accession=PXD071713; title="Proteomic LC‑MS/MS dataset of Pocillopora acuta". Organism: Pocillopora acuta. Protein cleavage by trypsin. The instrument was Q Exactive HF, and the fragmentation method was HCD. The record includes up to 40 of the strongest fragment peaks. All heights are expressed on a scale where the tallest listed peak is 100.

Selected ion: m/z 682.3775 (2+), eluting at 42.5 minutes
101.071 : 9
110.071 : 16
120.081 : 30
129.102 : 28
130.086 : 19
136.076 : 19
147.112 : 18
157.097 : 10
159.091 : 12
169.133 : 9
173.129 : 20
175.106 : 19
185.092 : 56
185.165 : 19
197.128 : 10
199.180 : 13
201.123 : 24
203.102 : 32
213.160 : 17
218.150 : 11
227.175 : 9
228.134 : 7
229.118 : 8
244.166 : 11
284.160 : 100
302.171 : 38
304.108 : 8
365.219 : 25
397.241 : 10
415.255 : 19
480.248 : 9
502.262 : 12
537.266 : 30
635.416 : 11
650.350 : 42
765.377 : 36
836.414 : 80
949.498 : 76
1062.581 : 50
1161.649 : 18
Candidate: TTVLLADIGDFAK (very high, 99%)
Mods: none
Theoretical neutral mass: 1362.7395 Da
Matched intensity: 85%
Cleavages seen: 11 of 12
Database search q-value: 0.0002
From protein: Uncharacterized protein (PMEA_00003681, A0AAU9WDB1)
Protein positions: 83-95
Residues whose order the peaks leave open: none
Interpreted peaks: 284.16 = b_3-18 | 836.41 = y_8 | 949.50 = y_9 | 185.09 = b_2-18 | 1062.58 = y_10 | 650.35 = y_6 | 302.17 = b_3 | 765.38 = y_7 | 203.10 = b_2 | 120.08 = imm(F) | 537.27 = y_5 | 129.10 = y_1-18 | 365.22 = y_3 | 201.12 = y_2-17 | 185.17 = VL-28 internal | 175.11 = a_2 | 130.09 = y_1-17 | 415.26 = b_4 | 1161.65 = y_11 | 147.11 = y_1 | 213.16 = VL internal | 199.18 = LL-28 internal | 218.15 = y_2 | 397.24 = b_4-18 | 480.25 = y_4 | 227.18 = LL internal | 229.12 = DI internal